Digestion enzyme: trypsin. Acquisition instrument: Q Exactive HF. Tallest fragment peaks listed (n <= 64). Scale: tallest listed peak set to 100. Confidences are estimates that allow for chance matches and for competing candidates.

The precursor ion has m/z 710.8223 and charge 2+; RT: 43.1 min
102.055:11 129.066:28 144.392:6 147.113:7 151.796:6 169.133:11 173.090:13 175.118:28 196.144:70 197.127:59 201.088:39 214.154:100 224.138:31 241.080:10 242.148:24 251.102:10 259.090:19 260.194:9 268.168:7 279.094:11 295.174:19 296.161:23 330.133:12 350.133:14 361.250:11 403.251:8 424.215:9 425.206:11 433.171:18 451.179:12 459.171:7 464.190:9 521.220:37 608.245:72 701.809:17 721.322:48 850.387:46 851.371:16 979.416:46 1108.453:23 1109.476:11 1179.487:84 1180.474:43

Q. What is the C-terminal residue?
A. That is arginine (R).

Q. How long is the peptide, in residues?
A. The peptide is 12 residues long.

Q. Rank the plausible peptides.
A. QIAEEELSGC[Carbamidomethyl]ER, 0.99

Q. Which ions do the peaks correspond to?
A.
102.06 → imm E
173.09 → int(AE-CO)
175.12 → y1
201.09 → int(AE)
214.15 → a2
224.14 → b2-H2O
241.08 → int(EE-H2O)
242.15 → b2
259.09 → int(EE)
295.17 → b3-H2O
296.16 → b3-NH3
424.22 → b4-H2O
425.21 → b4-NH3
459.17 → int(AEEE)
464.19 → y3
521.22 → y4
608.25 → y5
701.81 → p-H2O²⁺
721.32 → y6
850.39 → y7
979.42 → y8
1108.45 → y9
1179.49 → y10

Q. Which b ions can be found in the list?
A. b2.

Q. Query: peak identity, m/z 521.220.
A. m/z 521.220 corresponds to y4, i.e. the last 4 residues (GCER), charge 1+.

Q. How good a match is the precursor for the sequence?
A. Theory gives m/z 710.8223; the error is then 0.0 ppm.